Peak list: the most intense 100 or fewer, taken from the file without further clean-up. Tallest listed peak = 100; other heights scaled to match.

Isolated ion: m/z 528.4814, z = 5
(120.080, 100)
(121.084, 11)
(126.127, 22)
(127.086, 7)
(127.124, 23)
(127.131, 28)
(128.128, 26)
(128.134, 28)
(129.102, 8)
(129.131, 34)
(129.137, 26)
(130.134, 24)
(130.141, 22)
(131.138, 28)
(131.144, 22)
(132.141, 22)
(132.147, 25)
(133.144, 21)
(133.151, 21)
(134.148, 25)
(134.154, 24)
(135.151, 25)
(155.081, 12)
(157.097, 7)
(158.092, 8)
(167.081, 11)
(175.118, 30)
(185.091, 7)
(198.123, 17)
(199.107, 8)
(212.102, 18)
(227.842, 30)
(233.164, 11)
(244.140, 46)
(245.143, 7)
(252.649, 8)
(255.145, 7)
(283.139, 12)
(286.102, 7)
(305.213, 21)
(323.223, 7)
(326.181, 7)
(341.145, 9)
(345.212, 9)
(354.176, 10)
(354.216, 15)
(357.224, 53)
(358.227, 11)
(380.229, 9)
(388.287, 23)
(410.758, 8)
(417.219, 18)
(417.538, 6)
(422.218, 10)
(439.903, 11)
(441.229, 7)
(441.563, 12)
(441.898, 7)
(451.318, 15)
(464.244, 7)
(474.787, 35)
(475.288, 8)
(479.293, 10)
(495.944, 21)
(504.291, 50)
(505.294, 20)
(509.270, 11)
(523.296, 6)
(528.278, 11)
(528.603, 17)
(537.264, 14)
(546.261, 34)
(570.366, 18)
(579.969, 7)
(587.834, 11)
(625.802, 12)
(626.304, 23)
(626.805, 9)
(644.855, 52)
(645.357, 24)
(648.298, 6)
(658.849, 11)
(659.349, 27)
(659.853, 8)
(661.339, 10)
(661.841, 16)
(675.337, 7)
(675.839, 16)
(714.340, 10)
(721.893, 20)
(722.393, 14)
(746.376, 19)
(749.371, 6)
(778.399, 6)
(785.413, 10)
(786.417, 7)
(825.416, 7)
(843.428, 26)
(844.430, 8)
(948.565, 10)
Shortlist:
1. K(tmtpro)HHLQPENPGPGGAAPSLEQNR	0.60
2. (tmtpro)-KHHLQPENPGPGGAAPSLEQNR	0.40
The site of the modification is ambiguous.
Protein: Ribosomal RNA processing protein 1 homolog B (RRP1B, Q14684); Position in protein: 406-427; Taxon: Homo sapiens; Observed mass: 2637.371 Da
Peak labels under the best match: reporter = 126.127; reporter = 127.124; reporter = 127.131; reporter = 128.128; reporter = 128.134; reporter = 129.131; reporter = 129.137; reporter = 130.134; reporter = 130.141; reporter = 131.138; reporter = 131.144; reporter = 132.141; reporter = 132.147; reporter = 133.144; reporter = 133.151; reporter = 134.148; reporter = 134.154; reporter = 135.151; y1-17 = 158.092; y1 = 175.118; int GPG = 212.102; int PGGA = 283.139; cleaved tag = 305.213; int PEN = 341.145; b3-18^2 = 345.212; int PGGAA = 354.176; b3^2 = 354.216; b4^2 = 410.758; y3 = 417.219; y7^2 = 422.218; b5^2 = 474.787; b5^2+i = 475.288; y4 = 546.261; b2 = 570.366; b7^2 = 587.834; b8^2 = 644.855; b8^2+i = 645.357; y5 = 659.349; y14^2 = 675.839; b10^2 = 721.893; b10^2+i = 722.393; y6 = 746.376; y7-18 = 825.416; y7 = 843.428; y7+i = 844.430; b5 = 948.565

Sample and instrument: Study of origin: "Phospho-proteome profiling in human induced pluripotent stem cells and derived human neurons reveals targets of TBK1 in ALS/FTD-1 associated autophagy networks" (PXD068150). The biological source of the sample is Homo sapiens. Recorded for this sample: method: TMTpro 18-plex, Orbitrap HCD MS2. Proteins were proteolysed with trypsin. Tandem mass spectra were obtained by HCD.